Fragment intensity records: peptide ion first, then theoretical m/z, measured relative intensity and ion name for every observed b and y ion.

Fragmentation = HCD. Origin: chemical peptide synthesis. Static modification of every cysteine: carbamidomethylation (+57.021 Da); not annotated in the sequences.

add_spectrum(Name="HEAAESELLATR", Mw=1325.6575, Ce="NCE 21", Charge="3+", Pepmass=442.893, ms2=[(460.288, 100, "y4"), (347.204, 93, "y3"), (754.300, 78, "b7"), (573.372, 41, "y5"), (867.384, 34, "b8"), (538.226, 29, "b5"), (276.167, 15, "y2"), (230.648, 13, "y4^2"), (625.258, 12, "b6"), (287.190, 12, "y5^2"), (434.196, 12, "b8^2"), (409.183, 9, "b4"), (377.654, 8, "b7^2"), (702.414, 5, "y6"), (175.119, 5, "y1"), (490.738, 4, "b9^2"), (267.109, 3, "b2"), (789.446, 3, "y7"), (313.132, 2, "b6^2"), (395.227, 2, "y7^2"), (338.146, 2, "b3"), (269.616, 1, "b5^2"), (530.785, 1, "y10^2"), (526.256, 1, "b10^2"), (576.780, 1, "b11^2")])

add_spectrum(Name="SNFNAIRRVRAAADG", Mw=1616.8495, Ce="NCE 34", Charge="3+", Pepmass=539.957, ms2=[(202.082, 100, "b2"), (708.895, 51, "y13^2"), (191.066, 42, "y2"), (635.360, 37, "y12^2"), (659.347, 18, "y7"), (480.262, 15, "b8^2"), (678.884, 14, "b12^2"), (714.403, 12, "b13^2"), (771.916, 11, "b14^2"), (408.228, 9, "y8^2"), (578.339, 9, "y11^2"), (349.151, 9, "b3"), (765.916, 7, "y14^2"), (486.278, 6, "y9^2"), (262.103, 4, "y3")])

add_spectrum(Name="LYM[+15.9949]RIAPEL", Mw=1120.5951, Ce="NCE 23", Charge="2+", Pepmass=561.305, ms2=[(764.412, 100, "b6"), (358.197, 79, "y3"), (495.758, 34, "b8^2"), (845.455, 19, "y7"), (990.508, 17, "b8"), (431.236, 12, "b7^2"), (693.375, 11, "b5"), (429.234, 9, "y4"), (132.102, 8, "y1"), (277.155, 7, "b2"), (382.710, 6, "b6^2"), (1008.518, 6, "y8"), (504.763, 6, "y8^2"), (698.420, 4, "y6"), (580.291, 3, "b4"), (261.145, 2, "y2"), (424.190, 1, "b3"), (861.465, 1, "b7"), (347.191, 1, "b5^2"), (542.318, 1, "y5"), (423.231, 1, "y7^2")])

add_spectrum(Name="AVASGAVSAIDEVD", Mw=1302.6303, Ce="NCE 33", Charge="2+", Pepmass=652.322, ms2=[(242.150, 100, "b3"), (457.241, 51, "b6"), (171.113, 48, "b2"), (233.113, 43, "y2"), (134.045, 40, "y1"), (556.309, 25, "b7"), (386.203, 23, "b5"), (942.489, 22, "b11"), (643.341, 21, "b8"), (714.378, 18, "b9"), (1071.532, 11, "b12"), (827.462, 11, "b10")])

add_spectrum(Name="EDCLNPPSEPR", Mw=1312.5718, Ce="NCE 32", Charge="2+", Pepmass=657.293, ms2=[(682.352, 100, "y6"), (796.395, 26, "y7"), (272.172, 19, "y2"), (405.107, 16, "b3"), (585.299, 15, "y5"), (341.680, 9, "y6^2"), (909.479, 8, "y8"), (518.192, 2, "b4"), (488.246, 2, "y4"), (245.077, 2, "b2"), (632.234, 2, "b5"), (401.214, 2, "y3"), (1069.510, 2, "y9"), (175.119, 1, "y1"), (293.153, 1, "y5^2")])

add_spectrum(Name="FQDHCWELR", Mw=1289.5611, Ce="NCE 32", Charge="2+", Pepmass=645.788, ms2=[(1015.441, 100, "y7"), (763.356, 96, "y5"), (288.203, 75, "y2"), (900.414, 69, "y6"), (450.711, 53, "y6^2"), (603.325, 42, "y4"), (175.119, 33, "y1"), (508.224, 32, "y7^2"), (276.134, 27, "b2"), (1003.373, 18, "b7"), (572.254, 18, "y8^2"), (417.246, 16, "y3"), (528.220, 13, "b4"), (688.251, 11, "b5"), (391.161, 11, "b3"), (1143.500, 7, "y8"), (874.330, 7, "b6"), (1116.457, 3, "b8")])

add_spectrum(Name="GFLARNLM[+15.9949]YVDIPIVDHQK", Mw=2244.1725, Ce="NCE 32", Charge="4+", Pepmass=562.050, ms2=[(836.462, 100, "y7"), (418.735, 68, "y7^2"), (626.326, 36, "y5"), (205.097, 23, "b2"), (739.410, 18, "y6"), (412.230, 17, "y3"), (1064.573, 14, "y9"), (527.257, 13, "y4"), (147.113, 12, "y1"), (475.277, 9, "y8^2"), (659.362, 9, "b6"), (919.482, 9, "b8"), (318.181, 8, "b3"), (949.547, 6, "y8"), (772.446, 6, "b7"), (275.171, 5, "y2"), (1296.641, 3, "b11"), (582.325, 2, "y10^2"), (386.727, 2, "b7^2"), (460.245, 2, "b8^2"), (545.319, 2, "b5"), (206.619, 2, "y3^2")])

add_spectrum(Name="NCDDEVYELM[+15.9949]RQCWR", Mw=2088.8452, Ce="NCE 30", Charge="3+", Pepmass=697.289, ms2=[(679.311, 100, "y9^2"), (908.393, 91, "y13^2"), (850.880, 62, "y12^2"), (728.845, 51, "y10^2"), (793.366, 28, "y11^2"), (275.081, 23, "b2"), (597.779, 21, "y8^2"), (533.258, 14, "y7^2"), (175.119, 10, "y1"), (988.408, 8, "y14^2"), (805.389, 3, "y5"), (476.716, 2, "y6^2"), (390.108, 2, "b3"), (649.287, 2, "y4")])

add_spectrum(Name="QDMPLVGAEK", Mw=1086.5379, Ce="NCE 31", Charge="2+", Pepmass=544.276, ms2=[(713.419, 100, "y7"), (357.213, 48, "y7^2"), (404.214, 48, "y4"), (503.282, 31, "y5"), (244.093, 29, "b2"), (844.460, 24, "y8"), (616.366, 16, "y6"), (375.133, 13, "b3"), (147.113, 11, "y1"), (959.487, 9, "y9"), (276.155, 7, "y2"), (422.733, 5, "y8^2"), (347.193, 3, "y3"), (941.440, 1, "b9")])

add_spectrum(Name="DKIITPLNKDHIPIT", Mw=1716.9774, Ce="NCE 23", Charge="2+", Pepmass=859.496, ms2=[(330.202, 100, "y3"), (694.898, 61, "b12^2"), (799.967, 50, "b14^2"), (1388.790, 40, "b12"), (1147.647, 18, "y10"), (571.345, 15, "b5"), (470.297, 13, "b4"), (357.213, 11, "b3"), (1248.695, 9, "y11"), (743.425, 8, "b13^2"), (737.935, 8, "y13^2"), (801.983, 7, "y14^2"), (681.393, 7, "y12^2"), (244.129, 7, "b2"), (443.286, 6, "y4"), (638.356, 5, "b11^2"), (1275.706, 4, "b11"), (1361.779, 3, "y12"), (580.345, 2, "y5"), (895.525, 2, "b8"), (624.851, 2, "y11^2"), (1138.647, 1, "b10"), (823.467, 1, "y7"), (1023.620, 1, "b9"), (937.510, 1, "y8"), (233.150, 1, "y2"), (574.327, 1, "y10^2")])

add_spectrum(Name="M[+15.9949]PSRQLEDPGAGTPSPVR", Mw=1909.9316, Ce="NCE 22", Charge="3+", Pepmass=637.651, ms2=[(555.325, 100, "y5"), (469.756, 76, "y10^2"), (678.814, 67, "b13^2"), (599.780, 65, "b11^2"), (713.394, 52, "y7"), (487.224, 49, "b8^2"), (973.441, 40, "b8"), (564.261, 33, "b10^2"), (628.290, 32, "b12^2"), (278.166, 23, "y5^2"), (938.505, 19, "y10"), (527.270, 14, "y11^2"), (858.414, 11, "b7"), (429.711, 11, "b7^2"), (841.453, 11, "y9"), (535.750, 10, "b9^2"), (784.431, 8, "y8"), (656.373, 8, "y6"), (488.229, 5, "b4"), (328.690, 5, "y6^2"), (729.371, 4, "b6"), (1356.621, 4, "b13"), (365.189, 4, "b6^2"), (1053.532, 3, "y11"), (833.929, 3, "y16^2"), (882.455, 3, "y17^2"), (245.095, 2, "b2"), (458.272, 2, "y4"), (371.240, 2, "y3"), (1127.515, 2, "b10"), (1255.574, 2, "b12"), (1198.552, 2, "b11"), (175.119, 1, "y1"), (1182.575, 1, "y12"), (790.413, 1, "y15^2"), (770.857, 1, "b15^2"), (712.362, 1, "y14^2"), (308.647, 1, "b5^2"), (868.917, 1, "b17^2"), (727.341, 1, "b14^2"), (332.127, 1, "b3"), (648.333, 1, "y13^2"), (1070.494, 1, "b9")])

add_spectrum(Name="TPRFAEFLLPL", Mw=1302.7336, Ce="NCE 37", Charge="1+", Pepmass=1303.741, ms2=[(355.209, 100, "b3"), (702.357, 83, "b6"), (229.155, 68, "y2"), (1105.641, 57, "y9"), (1172.646, 52, "b10"), (199.108, 42, "b2")])

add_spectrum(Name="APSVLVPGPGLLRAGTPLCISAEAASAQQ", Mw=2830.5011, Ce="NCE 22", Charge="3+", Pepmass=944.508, ms2=[(1200.159, 100, "b25^2"), (275.135, 90, "y2"), (567.350, 83, "b6"), (1279.194, 81, "b27^2"), (147.076, 66, "y1"), (1343.223, 61, "b28^2"), (985.566, 55, "b20^2"), (1133.086, 54, "y23^2"), (433.204, 47, "y4"), (862.390, 45, "y9"), (1129.122, 43, "b23^2"), (1243.675, 42, "b26^2"), (743.941, 35, "b16^2"), (1164.641, 31, "b24^2"), (346.172, 28, "y3"), (849.009, 14, "b18^2"), (775.358, 14, "y8"), (1064.601, 10, "b22^2"), (929.024, 10, "b19^2"), (504.241, 9, "y5"), (355.198, 9, "b4"), (468.282, 8, "b5")])

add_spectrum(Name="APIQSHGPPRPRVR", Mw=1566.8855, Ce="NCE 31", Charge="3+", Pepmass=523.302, ms2=[(643.863, 100, "y11^2"), (700.405, 66, "y12^2"), (579.834, 53, "y10^2"), (169.097, 25, "b2"), (467.788, 20, "y8^2"), (536.318, 19, "y9^2"), (748.931, 12, "y13^2"), (439.278, 9, "y7^2"), (175.119, 5, "y1"), (282.181, 5, "b3"), (410.240, 5, "b4"), (264.174, 3, "y4^2"), (527.341, 3, "y4"), (521.283, 2, "b10^2"), (497.272, 1, "b5")])